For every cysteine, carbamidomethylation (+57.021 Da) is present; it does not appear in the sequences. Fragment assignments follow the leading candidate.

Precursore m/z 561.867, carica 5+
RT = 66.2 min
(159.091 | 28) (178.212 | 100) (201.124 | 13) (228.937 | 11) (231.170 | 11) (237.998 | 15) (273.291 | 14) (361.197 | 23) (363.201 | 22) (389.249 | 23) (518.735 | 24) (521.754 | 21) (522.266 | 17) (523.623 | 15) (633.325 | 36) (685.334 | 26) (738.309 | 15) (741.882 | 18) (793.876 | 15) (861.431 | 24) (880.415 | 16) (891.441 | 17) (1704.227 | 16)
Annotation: 159.091 is immonium W | 389.249 is y2 | 633.325 is y4 | 738.309 is b15++ | 861.431 is y6 | 880.415 is b9 | 891.441 is y14++
Best candidate: TDGHPVMAAGSPCGHIGLWDLEDK[GG]K, moderate, 80% / TDGHPVMAAGSPCGHIGLWDLEDKK[GG], very weak, 10%
Positional isomers that this scan does not fully resolve.
Taxon: Homo sapiens

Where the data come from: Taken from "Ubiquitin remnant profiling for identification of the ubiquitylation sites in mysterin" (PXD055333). The sample was obtained from Homo sapiens. Sample conditions: strain: HEK293T; material: cells; genotype: mysterin wild type overexpression; extract: K-ε-GG ubiquitin remnant peptide enrichment. Proteins were cut into peptides with trypsin. Instrument: Orbitrap Fusion Lumos, HCD.